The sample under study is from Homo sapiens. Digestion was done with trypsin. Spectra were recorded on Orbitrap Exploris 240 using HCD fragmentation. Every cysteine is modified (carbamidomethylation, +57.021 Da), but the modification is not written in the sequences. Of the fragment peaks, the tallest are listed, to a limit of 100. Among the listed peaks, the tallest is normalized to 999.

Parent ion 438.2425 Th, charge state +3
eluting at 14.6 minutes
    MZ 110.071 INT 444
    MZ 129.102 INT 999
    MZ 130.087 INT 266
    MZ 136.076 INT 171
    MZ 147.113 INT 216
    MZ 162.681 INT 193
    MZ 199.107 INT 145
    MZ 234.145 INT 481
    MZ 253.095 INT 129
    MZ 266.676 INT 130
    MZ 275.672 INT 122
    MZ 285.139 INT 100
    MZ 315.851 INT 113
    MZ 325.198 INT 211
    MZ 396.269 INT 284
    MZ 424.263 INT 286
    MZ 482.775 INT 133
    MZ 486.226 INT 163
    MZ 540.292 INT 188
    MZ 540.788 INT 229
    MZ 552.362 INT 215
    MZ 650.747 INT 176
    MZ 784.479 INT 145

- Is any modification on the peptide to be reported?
  No, nothing to report.

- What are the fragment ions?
  147.113: y1
234.145: y2
486.226: y4
325.198: b3
424.263: b4
552.362: b5
482.775: b8^2
540.292: b9^2
129.102: y1-H2O
130.087: y1-NH3
396.269: a4
253.095: int HD
110.071: immonium H

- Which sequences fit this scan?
  1. RPAVKQFHDSK (very strong)

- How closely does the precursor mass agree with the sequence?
  The calculated m/z comes out at 438.2422, for an error of +0.7 ppm.

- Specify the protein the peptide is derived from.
  Large ribosomal subunit protein eL20 (RPL18A, Q02543), residues 139 to 149.

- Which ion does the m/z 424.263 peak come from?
  m/z 424.263 represents b4, namely the first 4 residues (RPAV), charge 1+.

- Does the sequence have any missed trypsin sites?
  1 altogether: after K5.